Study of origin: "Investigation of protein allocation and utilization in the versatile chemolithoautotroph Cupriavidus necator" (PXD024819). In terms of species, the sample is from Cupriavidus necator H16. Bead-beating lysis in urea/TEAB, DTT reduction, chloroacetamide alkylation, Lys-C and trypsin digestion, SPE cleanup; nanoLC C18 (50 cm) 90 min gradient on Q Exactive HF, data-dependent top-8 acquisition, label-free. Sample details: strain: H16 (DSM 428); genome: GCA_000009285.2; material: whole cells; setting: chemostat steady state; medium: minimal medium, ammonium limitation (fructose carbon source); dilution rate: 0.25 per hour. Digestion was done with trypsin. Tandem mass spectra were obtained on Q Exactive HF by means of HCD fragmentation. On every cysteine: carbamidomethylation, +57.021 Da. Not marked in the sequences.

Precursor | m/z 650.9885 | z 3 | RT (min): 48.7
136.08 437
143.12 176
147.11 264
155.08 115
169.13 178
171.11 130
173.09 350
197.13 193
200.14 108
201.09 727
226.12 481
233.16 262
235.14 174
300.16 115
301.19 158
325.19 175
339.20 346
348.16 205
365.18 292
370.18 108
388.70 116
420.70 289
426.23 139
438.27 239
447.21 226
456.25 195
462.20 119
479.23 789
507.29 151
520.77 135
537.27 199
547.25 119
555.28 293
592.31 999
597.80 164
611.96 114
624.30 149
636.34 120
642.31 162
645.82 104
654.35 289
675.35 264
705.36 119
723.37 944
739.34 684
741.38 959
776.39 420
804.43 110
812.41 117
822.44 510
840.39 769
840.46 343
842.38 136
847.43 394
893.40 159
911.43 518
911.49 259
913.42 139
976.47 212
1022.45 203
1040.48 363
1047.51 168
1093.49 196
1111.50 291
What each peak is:
  147.11 y1 +K
  365.18 y2 +W(+31.99)
  479.23 y3 +N
  592.31 y4 +L
  739.34 y5 +M(+15.99)
  370.18 y5++
  840.39 y6 +T
  420.70 y6++
  911.43 y7 +A
  1040.48 y8 +E
  1111.50 y9 +A
  197.13 b2 +VP
  325.19 b3 +Q
  438.27 b4 +L
  654.35 b6 +SE
  741.38 b7 +S
  911.49 b9 +VA
  348.16 y2-NH3
  462.20 y3-NH3
  675.35 y5-CH4SO
  776.39 y6-CH4SO
  388.70 y6-CH4SO++
  847.43 y7-CH4SO
  447.21 y7-H2O++
  976.47 y8-CH4SO
  1022.45 y8-H2O
  1047.51 y9-CH4SO
  1093.49 y9-H2O
  547.25 y9-H2O++
  507.29 b5-H2O
  636.34 b6-H2O
  723.37 b7-H2O
  822.44 b8-H2O
  169.13 a2
  143.12 internal VA-CO
  155.08 internal AT-H2O
  171.11 internal VA
  173.09 internal AT
  201.09 internal AE
  226.12 internal PQ
  300.16 internal VAE
  339.20 internal PQL
  426.23 internal PQLS
  555.28 internal PQLSE
  642.31 internal PQLSES
Best match: VPQLSESVAEATM(+15.99)LNW(+31.99)K
Probability correct: 85%
Other candidates: none of these (prob. 15%)
Elemental formula: C84H135N21O30S
Monoisotopic mass: 1949.9404 Da
Mass error: +1.7 ppm
Explained intensity: 82%
Cleavages seen: 14 of 16
Protein: Dihydrolipoyllysine-residue succinyltransferase component of 2-oxoglutarate dehydrogenase complex (sucB, P52993)
Position in protein: 8-24
Observed mass: 1949.944 Da
Order not fixed by the main ion series: V1-P2, S5-E6